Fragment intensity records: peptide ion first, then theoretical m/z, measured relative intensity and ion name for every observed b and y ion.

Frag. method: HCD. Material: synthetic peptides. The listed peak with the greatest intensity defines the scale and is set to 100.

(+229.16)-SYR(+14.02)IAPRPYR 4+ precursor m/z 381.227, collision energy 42
175.119	94 <y1>
218.121	8 <y3++>
296.172	3 <y4++>
317.202	50 <b1>
325.695	91 <b3++>
338.182	41 <y2>
344.698	17 <y5++>
363.224	4 <b7+++>
380.217	31 <y6++>
382.237	23 <b4++>
402.568	2 <y9+++>
417.755	25 <b5++>
435.235	100 <y3>
436.759	25 <y7++>
466.282	4 <b6++>
480.266	25 <b2>
521.817	8 <y8++>
591.336	6 <y4>
650.382	4 <b3>
688.389	2 <y5>
759.426	3 <y6>

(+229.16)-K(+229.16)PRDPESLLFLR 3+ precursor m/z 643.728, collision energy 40
175.119	84 <y1>
288.203	6 <y2>
294.218	17 <b1++>
420.795	12 <b3++>
435.271	6 <y3>
478.308	51 <b4++>
548.355	5 <y4>
587.428	27 <b1>
591.356	10 <b6++>
634.872	24 <b7++>
661.440	4 <y5>
671.878	10 <y11++>
691.414	38 <b8++>
747.956	41 <b9++>
748.472	40 <y6>
821.490	18 <b10++>
877.514	13 <y7>
878.032	23 <b11++>
974.567	100 <y8>
1089.594	6 <y9>

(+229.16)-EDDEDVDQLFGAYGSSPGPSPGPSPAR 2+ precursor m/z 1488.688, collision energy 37
175.119	11 <y1>
343.209	8 <y3>
359.213	20 <b1>
474.240	39 <b2>
527.294	8 <y5>
584.315	6 <y6>
589.267	67 <b3>
681.368	32 <y7>
718.309	19 <b4>
768.400	4 <y8>
833.336	100 <b5>
865.453	10 <y9>
922.474	9 <y10>
932.405	17 <b6>
1019.527	45 <y11>
1047.432	78 <b7>
1106.559	13 <y12>
1175.490	34 <b8>
1193.591	8 <y13>
1250.612	18 <y14>
1288.574	17 <b9>
1413.676	13 <y15>
1435.643	5 <b10>
1484.713	4 <y16>
1492.664	4 <b11>
1541.734	17 <y17>
1688.803	10 <y18>

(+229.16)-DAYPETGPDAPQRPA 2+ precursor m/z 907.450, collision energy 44
187.108	15 <y2>
343.209	7 <y3>
345.197	100 <b1>
416.234	76 <b2>
471.267	3 <y4>
568.320	25 <y5>
579.298	45 <b3>
639.357	71 <y6>
676.350	3 <b4>
805.393	10 <b5>
851.437	2 <y8>
906.441	3 <b6>
908.458	4 <y9>
963.462	3 <b7>
1009.506	4 <y10>
1175.542	2 <b9>
1235.601	6 <y12>
1398.665	1 <y13>
1469.702	2 <y14>

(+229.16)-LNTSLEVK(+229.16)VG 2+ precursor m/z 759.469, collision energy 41
343.254	43 <b1>
457.297	35 <b2>
532.366	43 <y3>
558.345	24 <b3>
631.434	34 <y4>
645.377	51 <b4>
672.419	27 <b8++>
721.953	6 <b9++>
758.461	38 <b5>
760.477	20 <y5>
873.561	10 <y6>
887.504	100 <b6>
960.593	15 <y7>
986.572	33 <b7>
1061.640	8 <y8>
1175.683	14 <y9>

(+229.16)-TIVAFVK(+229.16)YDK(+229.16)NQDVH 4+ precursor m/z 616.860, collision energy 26
156.077	43 <y1>
255.145	33 <y2>
370.172	2 <y3>
444.302	1 <b2>
485.269	6 <y6++>
543.370	2 <b3>
609.405	3 <b7++>
614.407	3 <b4>
618.388	3 <b10+++>
624.315	1 <y8++>
656.403	3 <b11+++>
699.089	3 <b12+++>
737.431	100 <b13+++>
748.450	5 <b9++>
761.476	5 <b5>
770.454	56 <b14+++>